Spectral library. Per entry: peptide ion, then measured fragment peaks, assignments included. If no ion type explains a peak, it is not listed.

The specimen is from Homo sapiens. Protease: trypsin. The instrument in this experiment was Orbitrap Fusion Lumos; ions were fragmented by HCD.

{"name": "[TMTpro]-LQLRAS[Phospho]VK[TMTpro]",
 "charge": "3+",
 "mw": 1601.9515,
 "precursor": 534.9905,
 "peak_mz": [305.214,408.275,418.299,451.320,478.304,502.332,527.838,546.357,550.388,619.410,659.441,690.446],
 "rel_int": [45,25,31,73,39,100,10,28,22,12,11,20],
 "ann": ["cleaved tag","b(4)^2","b(1)","y(1)","b(6)-98^2","precursor-98^3","b(7)-98^2","b(2)","y(2)","y(3)-98","b(3)","y(4)-98"]}
ID confidence: almost certain

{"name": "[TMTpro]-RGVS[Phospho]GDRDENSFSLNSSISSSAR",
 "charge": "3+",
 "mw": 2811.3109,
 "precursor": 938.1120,
 "peak_mz": [158.092,175.119,305.214,461.315,507.252,565.305,620.336,686.426,707.367,794.400,858.474,905.450,908.441,920.432,928.939,929.441,1014.963,1015.465,1021.527,1108.558,1255.624,1456.700,1457.705,1567.733,1585.743],
 "rel_int": [27,89,18,27,26,29,17,24,20,34,40,100,42,16,39,64,18,25,25,46,27,27,29,20,33],
 "ann": ["y(1)-17","y(1)","cleaved tag","b(1)","y(5)","b(8)-98^2","y(6)","b(4)-98","y(7)","y(8)","b(6)-98","precursor-98^3","y(9)","y(17)-17^2","y(17)^2","y(17)^2 isotope","y(19)^2","y(19)^2 isotope","y(10)","y(11)","y(12)","y(14)","y(14) isotope","y(15)-18","y(15)"]}
ID confidence: highly likely
Next best: [TMTpro]-RGVSGDRDENS[Phospho]FSLNSSISSSAR [less likely]

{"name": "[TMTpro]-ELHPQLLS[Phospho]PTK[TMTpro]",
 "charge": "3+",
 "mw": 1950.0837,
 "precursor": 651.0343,
 "peak_mz": [110.071,198.124,199.108,226.119,235.119,305.215,339.203,342.704,359.725,391.230,406.262,416.267,434.257,451.320,455.259,511.801,519.346,547.341,552.368,585.365,602.855,618.373,649.420,656.405,684.400,718.442,831.526,909.511,944.609,1169.720],
 "rel_int": [27,12,6,55,5,27,24,49,15,9,9,6,59,54,81,18,10,87,17,12,9,11,59,47,100,26,28,5,9,11],
 "ann": ["Imm-H","internal-PQ-28","internal-PT","internal-PQ","internal-HP","cleaved tag","internal-PQL","b(3)^2","y(4)-98^2","b(4)^2","a(1)","y(5)-98^2","b(1)","y(1)","b(5)^2","b(6)^2","a(2)","b(2)","y(2)","y(8)-98^2","b(8)-98^2","precursor-98^3","y(3)","a(3)","b(3)","y(4)-98","y(5)-98","b(5)","y(6)-98","y(8)-98"]}
ID confidence: almost certain

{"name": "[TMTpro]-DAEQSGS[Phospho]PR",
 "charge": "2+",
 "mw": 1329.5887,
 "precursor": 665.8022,
 "peak_mz": [175.119,254.161,255.145,272.172,305.215,420.241,491.279,592.327,613.305,616.813,620.321,748.379,813.384,835.412,961.453],
 "rel_int": [26,4,10,100,6,12,5,5,8,85,14,10,30,5,17],
 "ann": ["y(1)","y(2)-18","y(2)-17","y(2)","cleaved tag","b(1)","b(2)","a(3)","y(6)-98","precursor-98^2","b(3)","b(4)","y(8)-98","b(5)","b(7)-98"]}
ID confidence: almost certain

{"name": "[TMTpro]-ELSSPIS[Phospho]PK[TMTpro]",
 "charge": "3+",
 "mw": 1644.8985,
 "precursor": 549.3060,
 "peak_mz": [157.097,167.082,183.149,185.092,211.144,274.690,305.215,309.201,365.743,378.143,406.263,414.270,434.257,451.320,463.258,519.347,547.342,606.379,616.363,617.394,634.374,693.411,703.395,721.406,730.479,800.447,827.532,903.548,931.542,1000.564],
 "rel_int": [17,16,26,9,9,73,30,24,24,9,13,33,100,94,4,9,61,12,47,33,84,38,85,96,32,4,14,5,4,7],
 "ann": ["internal-SP-28","internal-SP-18","internal-PI-28","internal-SP","internal-PI","y(2)^2","cleaved tag","y(3)-98^2","y(4)-98^2","internal-PIS[Phospho]","a(1)","y(5)-98^2","b(1)","y(1)","y(5)^2","a(2)","b(2)","a(3)","b(3)-18","y(3)-98","b(3)","a(4)","b(4)-18","b(4)","y(4)-98","b(5)-18","y(5)-98","a(6)","b(6)","b(7)-98"]}
ID confidence: almost certain